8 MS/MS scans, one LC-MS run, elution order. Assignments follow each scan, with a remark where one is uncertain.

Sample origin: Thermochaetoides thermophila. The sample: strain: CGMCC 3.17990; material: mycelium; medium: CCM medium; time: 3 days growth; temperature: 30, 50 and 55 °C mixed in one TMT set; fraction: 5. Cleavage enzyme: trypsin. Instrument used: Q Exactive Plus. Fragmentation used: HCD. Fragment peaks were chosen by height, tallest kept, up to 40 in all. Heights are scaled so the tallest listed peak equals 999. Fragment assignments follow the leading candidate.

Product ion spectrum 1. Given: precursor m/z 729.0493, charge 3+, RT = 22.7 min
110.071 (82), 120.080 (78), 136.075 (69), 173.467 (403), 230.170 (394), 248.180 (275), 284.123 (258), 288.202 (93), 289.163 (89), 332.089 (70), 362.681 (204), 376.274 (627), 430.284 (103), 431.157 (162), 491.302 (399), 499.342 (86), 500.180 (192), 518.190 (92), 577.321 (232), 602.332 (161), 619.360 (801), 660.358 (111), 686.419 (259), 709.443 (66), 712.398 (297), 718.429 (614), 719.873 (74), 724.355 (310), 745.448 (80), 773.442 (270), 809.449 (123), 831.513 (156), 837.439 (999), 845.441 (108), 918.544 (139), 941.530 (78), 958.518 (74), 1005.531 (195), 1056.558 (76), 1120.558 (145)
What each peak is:
| m/z | ion |
|---|---|
| 376.274 | y1 +K[TMT6plex] |
| 491.302 | y2 +D |
| 619.360 | y3 +Q |
| 718.429 | y4 +V |
| 831.513 | y5 +L |
| 918.544 | y6 +S |
| 430.284 | b2 +[TMT6plex]-SL |
| 724.355 | b4 +MM[Dioxidation] |
| 837.439 | b5 +L |
| 1005.531 | b7 +PA |
| 1120.558 | b8 +D |
| 602.332 | y3-NH3 |
| 809.449 | a5 |
| 284.123 | internal PAD |
| 431.157 | internal PADM[Oxidation] |
| 518.190 | internal PADM[Oxidation]S |
| 230.170 | intact tag |
Suggested sequence: [TMT6plex]-SLMM[Dioxidation]LPADM[Oxidation]SLVQDK[TMT6plex]
ID confidence: 0.45
Not ruled out: [TMT6plex]-SLM[Dioxidation]MLPADM[Oxidation]SLVQDK[TMT6plex], 0.40
From protein: Peroxidase (CTHT_0054130, G0SBM7)
Location: 293-307

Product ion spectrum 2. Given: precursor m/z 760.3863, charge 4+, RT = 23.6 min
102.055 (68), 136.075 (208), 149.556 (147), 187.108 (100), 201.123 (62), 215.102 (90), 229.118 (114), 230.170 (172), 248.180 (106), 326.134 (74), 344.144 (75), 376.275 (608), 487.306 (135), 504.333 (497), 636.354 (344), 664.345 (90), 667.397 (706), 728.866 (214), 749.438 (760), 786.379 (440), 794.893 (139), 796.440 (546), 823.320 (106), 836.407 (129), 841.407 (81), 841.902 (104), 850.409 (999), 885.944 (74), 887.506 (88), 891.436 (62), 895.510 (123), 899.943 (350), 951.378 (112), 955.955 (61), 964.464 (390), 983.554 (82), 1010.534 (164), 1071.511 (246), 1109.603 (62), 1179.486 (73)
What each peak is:
| m/z | ion |
|---|---|
| 376.275 | y1 +K[TMT6plex] |
| 504.333 | y2 +Q |
| 667.397 | y3 +Y |
| 796.440 | y4 +E |
| 895.510 | y5 +V |
| 1010.534 | y6 +D |
| 1109.603 | y7 +V |
| 636.354 | b4 |
| 749.438 | b5 +I |
| 983.554 | b7 +PH |
| 664.345 | b10 2+ +TEN |
| 728.866 | b11 2+ +E |
| 786.379 | b12 2+ +D |
| 850.409 | b13 2+ +Q |
| 899.943 | b14 2+ +V |
| 964.464 | b15 2+ +E |
| 1071.511 | b17 2+ +VD |
| 487.306 | y2-NH3 |
| 841.407 | b13-H2O 2+ |
| 841.902 | b13-NH3 2+ |
| 891.436 | b14-NH3 2+ |
| 955.955 | b15-NH3 2+ |
| 187.108 | internal VD-CO |
| 201.123 | internal VE-CO |
| 215.102 | internal VD |
| 229.118 | internal VE |
| 326.134 | internal EVD-H2O |
| 344.144 | internal EVD |
| 102.055 | immonium E |
| 136.075 | immonium Y |
| 230.170 | intact tag |
Suggested sequence: [TMT6plex]-STFAIPHTENEDQVEVDVEYQK[TMT6plex] isolated at M+2
ID confidence: 0.99
From protein: Eukaryotic translation initiation factor 3 subunit F (CTHT_0051990, G0SDJ3)
Location: 77-98

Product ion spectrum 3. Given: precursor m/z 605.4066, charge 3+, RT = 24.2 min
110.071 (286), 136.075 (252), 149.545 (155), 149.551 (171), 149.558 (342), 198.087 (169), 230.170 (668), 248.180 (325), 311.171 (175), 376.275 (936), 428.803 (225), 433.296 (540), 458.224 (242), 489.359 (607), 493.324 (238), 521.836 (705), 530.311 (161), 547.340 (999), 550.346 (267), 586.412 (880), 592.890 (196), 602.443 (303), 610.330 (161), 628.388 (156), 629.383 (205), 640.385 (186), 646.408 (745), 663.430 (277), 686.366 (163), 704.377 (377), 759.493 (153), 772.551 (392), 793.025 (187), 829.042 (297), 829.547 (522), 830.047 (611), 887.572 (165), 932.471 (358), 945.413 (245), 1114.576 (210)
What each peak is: no ion series assigned
Suggested sequence: unidentified

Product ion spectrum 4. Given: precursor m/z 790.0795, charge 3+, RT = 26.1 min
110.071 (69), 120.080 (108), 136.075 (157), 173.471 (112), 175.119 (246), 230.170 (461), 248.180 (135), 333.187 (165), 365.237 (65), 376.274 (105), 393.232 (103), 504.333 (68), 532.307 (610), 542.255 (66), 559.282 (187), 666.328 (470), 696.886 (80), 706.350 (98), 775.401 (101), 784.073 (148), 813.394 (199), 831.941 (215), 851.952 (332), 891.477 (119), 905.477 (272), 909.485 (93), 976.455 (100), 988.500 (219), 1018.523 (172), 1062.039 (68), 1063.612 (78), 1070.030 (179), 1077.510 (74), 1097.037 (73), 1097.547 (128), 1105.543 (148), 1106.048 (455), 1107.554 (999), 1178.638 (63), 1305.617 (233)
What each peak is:
| m/z | ion |
|---|---|
| 175.119 | y1 +R |
| 333.187 | y3 +SA |
| 559.282 | y5 +PE |
| 706.350 | y6 +F |
| 1063.612 | y7 +K[TMT6plex] |
| 532.307 | y7 2+ |
| 1178.638 | y8 +D |
| 696.886 | y10 2+ +TL |
| 851.952 | y12 2+ +FY |
| 988.500 | y15 2+ +GTD |
| 393.232 | b1 +[TMT6plex]-Y |
| 666.328 | b4 +GTD |
| 813.394 | b5 +F |
| 976.455 | b6 +Y |
| 1077.510 | b7 +T |
| 1305.617 | b9 +LD |
| 831.941 | b10 2+ +K[TMT6plex] |
| 905.477 | b11 2+ +F |
| 1018.523 | b13 2+ +PE |
| 1062.039 | b14 2+ +S |
| 1097.547 | b15 2+ +A |
| 542.255 | y5-NH3 |
| 365.237 | a1 |
| 784.073 | p-H2O 3+ |
| 120.080 | immonium F |
| 136.075 | immonium Y |
| 230.170 | intact tag |
Suggested sequence: [TMT6plex]-YGTDFYTLDK[TMT6plex]FPESAR
ID confidence: 0.99
From protein: Probable aspartate--tRNA ligase, cytoplasmic (CTHT_0014660, G0S1S7)
Location: 478-493

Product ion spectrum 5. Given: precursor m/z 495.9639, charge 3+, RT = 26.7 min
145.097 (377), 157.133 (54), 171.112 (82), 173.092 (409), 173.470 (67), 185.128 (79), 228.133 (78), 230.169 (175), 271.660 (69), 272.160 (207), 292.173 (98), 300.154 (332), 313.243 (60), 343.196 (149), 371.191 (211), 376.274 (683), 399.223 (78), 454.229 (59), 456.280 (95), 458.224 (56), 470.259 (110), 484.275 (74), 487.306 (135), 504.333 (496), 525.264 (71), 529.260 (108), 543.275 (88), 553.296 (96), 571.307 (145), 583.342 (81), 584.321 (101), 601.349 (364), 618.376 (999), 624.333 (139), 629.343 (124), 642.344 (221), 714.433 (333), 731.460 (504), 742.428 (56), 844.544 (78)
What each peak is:
| m/z | ion |
|---|---|
| 376.274 | y1 +K[TMT6plex] |
| 504.333 | y2 +Q |
| 618.376 | y3 +N |
| 731.460 | y4 +L |
| 844.544 | y5 +I |
| 173.092 | b2 +TA |
| 272.160 | b3 +V |
| 343.196 | b4 +A |
| 456.280 | b5 +L |
| 571.307 | b6 +D |
| 642.344 | b7 +A |
| 487.306 | y2-NH3 |
| 601.349 | y3-NH3 |
| 714.433 | y4-NH3 |
| 553.296 | b6-H2O |
| 624.333 | b7-H2O |
| 145.097 | a2 |
| 157.133 | internal AL-CO |
| 171.112 | internal AV |
| 185.128 | internal AL |
| 228.133 | internal LN |
| 300.154 | internal ALD |
| 371.191 | internal ALDA |
| 399.223 | internal VALD |
| 230.169 | intact tag |
Suggested sequence: TAVALDAILNQK[TMT6plex]
ID confidence: 0.99
From protein: ATP synthase subunit alpha (CTHT_0073120, G0SHR7)
Location: 217-228

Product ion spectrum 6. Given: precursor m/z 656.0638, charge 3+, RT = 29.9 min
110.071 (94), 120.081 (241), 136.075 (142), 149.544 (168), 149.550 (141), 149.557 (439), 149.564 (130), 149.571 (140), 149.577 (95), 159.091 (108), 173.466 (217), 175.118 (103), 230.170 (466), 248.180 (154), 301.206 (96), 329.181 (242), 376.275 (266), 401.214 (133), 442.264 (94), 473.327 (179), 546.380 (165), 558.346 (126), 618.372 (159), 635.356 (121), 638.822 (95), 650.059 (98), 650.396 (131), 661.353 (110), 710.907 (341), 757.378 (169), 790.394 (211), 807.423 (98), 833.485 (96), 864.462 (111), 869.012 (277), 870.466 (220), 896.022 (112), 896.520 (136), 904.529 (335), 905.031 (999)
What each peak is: no ion series assigned
Suggested sequence: none found

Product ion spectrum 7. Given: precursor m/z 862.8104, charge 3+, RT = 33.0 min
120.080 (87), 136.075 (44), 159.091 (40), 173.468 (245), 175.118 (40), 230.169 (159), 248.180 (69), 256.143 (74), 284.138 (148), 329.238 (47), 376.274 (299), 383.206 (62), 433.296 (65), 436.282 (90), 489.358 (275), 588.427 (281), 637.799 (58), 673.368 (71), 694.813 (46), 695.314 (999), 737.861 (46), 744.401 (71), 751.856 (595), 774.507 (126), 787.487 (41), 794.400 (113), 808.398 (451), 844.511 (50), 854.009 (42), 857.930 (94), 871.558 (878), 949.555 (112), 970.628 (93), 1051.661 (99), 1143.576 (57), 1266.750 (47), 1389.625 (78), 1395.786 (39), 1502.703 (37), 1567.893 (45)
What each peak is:
| m/z | ion |
|---|---|
| 376.274 | y1 +K[TMT6plex] |
| 489.358 | y2 +L |
| 588.427 | y3 +V |
| 774.507 | y4 +W |
| 871.558 | y5 +P |
| 436.282 | y5 2+ |
| 970.628 | y6 +V |
| 744.401 | b4 |
| 637.799 | b9 2+ |
| 1389.625 | b10 +D |
| 695.314 | b10 2+ |
| 1502.703 | b11 +L |
| 751.856 | b11 2+ |
| 808.398 | b12 2+ +L |
| 857.930 | b13 2+ +V |
| 256.143 | internal PW-CO |
| 284.138 | internal PW |
| 383.206 | internal VPW |
| 159.091 | immonium W |
| 230.169 | intact tag |
Suggested sequence: [TMT6plex]-RGWDEGSEQDLLVPWVLK[TMT6plex] isolated at M+1
ID confidence: 0.99
From protein: Methyltransferase type 11 domain-containing protein (CTHT_0008400, G0S016)
Location: 207-224

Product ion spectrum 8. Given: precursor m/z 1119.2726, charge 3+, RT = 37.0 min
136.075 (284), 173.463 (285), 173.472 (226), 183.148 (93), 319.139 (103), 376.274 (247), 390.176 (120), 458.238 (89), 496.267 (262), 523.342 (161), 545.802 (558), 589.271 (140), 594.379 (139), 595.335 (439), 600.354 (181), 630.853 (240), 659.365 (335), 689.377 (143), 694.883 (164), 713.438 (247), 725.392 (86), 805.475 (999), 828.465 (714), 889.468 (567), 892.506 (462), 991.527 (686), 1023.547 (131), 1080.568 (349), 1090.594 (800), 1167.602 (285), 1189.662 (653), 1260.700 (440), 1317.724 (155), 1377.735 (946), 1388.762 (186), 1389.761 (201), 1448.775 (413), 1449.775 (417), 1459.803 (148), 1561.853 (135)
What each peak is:
| m/z | ion |
|---|---|
| 376.274 | y1 +K[TMT6plex] |
| 523.342 | y2 +F |
| 594.379 | y3 +A |
| 805.475 | y5 +PN |
| 892.506 | y6 +S |
| 1023.547 | y7 +M |
| 1080.568 | y8 +G |
| 1167.602 | y9 +S |
| 600.354 | b4 |
| 713.438 | b5 +I |
| 828.465 | b6 +D |
| 991.527 | b7 +Y |
| 1090.594 | b8 +V |
| 1189.662 | b9 +V |
| 1260.700 | b10 +A |
| 1317.724 | b11 +G |
| 1388.762 | b12 +A |
| 1459.803 | b13 +A |
| 319.139 | internal GNF |
| 390.176 | internal AGNF |
| 136.075 | immonium Y |
| 1389.761 | b12 iso1 |
Suggested sequence: [TMT6plex]-ELGAIDYVVAGAAGNFIAP[Oxidation]LSGMSPNAFK[TMT6plex] isolated at M+1
ID confidence: 0.90
From protein: 2,4-dienoyl-CoA reductase [(3E)-enoyl-CoA-producing] (CTHT_0030520, G0S3T0)
Location: 98-126